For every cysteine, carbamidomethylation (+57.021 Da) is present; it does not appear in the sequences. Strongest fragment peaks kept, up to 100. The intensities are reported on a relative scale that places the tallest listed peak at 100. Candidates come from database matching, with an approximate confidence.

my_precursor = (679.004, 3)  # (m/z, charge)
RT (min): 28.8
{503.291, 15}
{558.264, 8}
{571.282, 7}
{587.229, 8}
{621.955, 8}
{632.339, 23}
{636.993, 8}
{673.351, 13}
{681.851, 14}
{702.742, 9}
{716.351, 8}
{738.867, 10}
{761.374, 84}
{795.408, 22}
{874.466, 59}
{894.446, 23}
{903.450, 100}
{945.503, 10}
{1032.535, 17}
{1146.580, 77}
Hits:
1. TQSELDSKNSAIEELNTR (almost certain)
Intensity explained: 84%; Bonds covered: 10 of 17; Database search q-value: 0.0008; Neutral mass: 2033.990 Da
Interpreted peaks: 903.450 is y16^2+; 761.374 is y6; 1146.580 is y10; 874.466 is y7; 632.339 is y5; 894.446 is y16-H2O^2+; 795.408 is y14^2+; 1032.535 is y9; 503.291 is y4; 945.503 is y8; 738.867 is y13^2+

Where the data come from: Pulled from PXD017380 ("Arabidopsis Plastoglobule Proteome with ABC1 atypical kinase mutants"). The material is from Arabidopsis thaliana. Recorded for this sample: strain: Col-0; time: 2.5 weeks growth; medium: soil, 16 hour photoperiod. Proteolytic enzyme: trypsin. Instrument used: Q Exactive.